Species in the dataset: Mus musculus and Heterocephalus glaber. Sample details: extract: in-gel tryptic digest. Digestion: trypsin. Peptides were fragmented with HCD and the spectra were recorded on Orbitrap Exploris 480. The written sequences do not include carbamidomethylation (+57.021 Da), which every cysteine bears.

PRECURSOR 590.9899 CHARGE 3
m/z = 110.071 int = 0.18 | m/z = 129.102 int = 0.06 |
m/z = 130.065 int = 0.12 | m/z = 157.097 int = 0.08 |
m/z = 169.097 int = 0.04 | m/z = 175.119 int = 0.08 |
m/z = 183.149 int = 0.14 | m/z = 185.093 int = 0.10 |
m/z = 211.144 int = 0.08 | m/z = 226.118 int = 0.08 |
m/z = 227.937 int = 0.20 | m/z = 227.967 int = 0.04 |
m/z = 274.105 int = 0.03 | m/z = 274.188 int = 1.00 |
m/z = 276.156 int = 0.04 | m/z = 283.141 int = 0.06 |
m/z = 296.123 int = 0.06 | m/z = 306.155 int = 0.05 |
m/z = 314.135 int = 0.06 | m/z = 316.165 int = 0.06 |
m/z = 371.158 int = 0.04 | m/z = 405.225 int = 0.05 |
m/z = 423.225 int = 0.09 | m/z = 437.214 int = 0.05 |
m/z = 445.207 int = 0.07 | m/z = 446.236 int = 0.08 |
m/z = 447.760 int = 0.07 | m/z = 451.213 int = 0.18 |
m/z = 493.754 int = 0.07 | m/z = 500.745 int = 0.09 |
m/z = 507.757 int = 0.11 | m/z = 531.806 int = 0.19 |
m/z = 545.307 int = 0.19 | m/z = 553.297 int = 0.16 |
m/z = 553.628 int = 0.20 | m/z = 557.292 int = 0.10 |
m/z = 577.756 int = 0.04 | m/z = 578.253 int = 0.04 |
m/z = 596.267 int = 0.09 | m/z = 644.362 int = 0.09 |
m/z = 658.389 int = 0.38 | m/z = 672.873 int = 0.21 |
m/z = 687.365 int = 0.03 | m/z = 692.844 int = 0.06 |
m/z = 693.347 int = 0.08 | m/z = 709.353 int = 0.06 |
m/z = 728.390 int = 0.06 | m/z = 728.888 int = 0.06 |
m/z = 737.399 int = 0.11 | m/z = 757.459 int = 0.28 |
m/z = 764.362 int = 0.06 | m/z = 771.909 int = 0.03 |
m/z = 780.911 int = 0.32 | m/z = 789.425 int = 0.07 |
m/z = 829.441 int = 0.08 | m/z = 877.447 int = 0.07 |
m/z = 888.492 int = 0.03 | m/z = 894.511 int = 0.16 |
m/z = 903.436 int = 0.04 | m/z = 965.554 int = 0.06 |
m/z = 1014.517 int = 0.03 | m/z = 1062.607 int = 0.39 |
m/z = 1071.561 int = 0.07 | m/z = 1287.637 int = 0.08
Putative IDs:
1. LPSEGPQPAHVIVGDVR (confident)
Modifications: none
Chemical formula: C78H127N23O24
Precursor error: +3.1 ppm
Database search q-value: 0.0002
Neutral mass: 1769.948 Da
Residues whose order the peaks leave open: P6-Q7, G14-D15
Peaks accounted for: 274.19: y2+ | 1062.61: y10+ | 658.39: y6+ | 780.91: y15++ | 757.46: y7+ | 672.87: y13++ | 553.63: y16+++ M+1 | 545.31: y5+ | 531.81: y10++ | 110.07: immonium H | 553.30: y16+++ | 894.51: y8+ | 183.15: a2+ | 737.40: y14++ | 507.76: b10++ | 185.09: int. PS | 557.29: b11++ | 644.36: y12++ | 596.27: int. PSEGPQ | 157.10: int. VG | 829.44: y16++ | 175.12: y1+ | 446.24: y4+ | 226.12: int. PQ | 211.14: b2+ | 447.76: y8++ | 877.45: b9+ | 283.14: int. GPQ | 296.12: int. PSE-H2O | 728.89: y14-NH3++ | 709.35: b7+ | 728.39: y14-H2O++ | 129.10: int. VG-CO | 314.14: int. PSE | 965.55: y9+ | 405.23: int. PAHV | 306.16: int. PAH | 169.10: int. PA | 371.16: int. PSEG | 771.91: y15-H2O++ | 274.11: int. SEG | 1014.52: b10+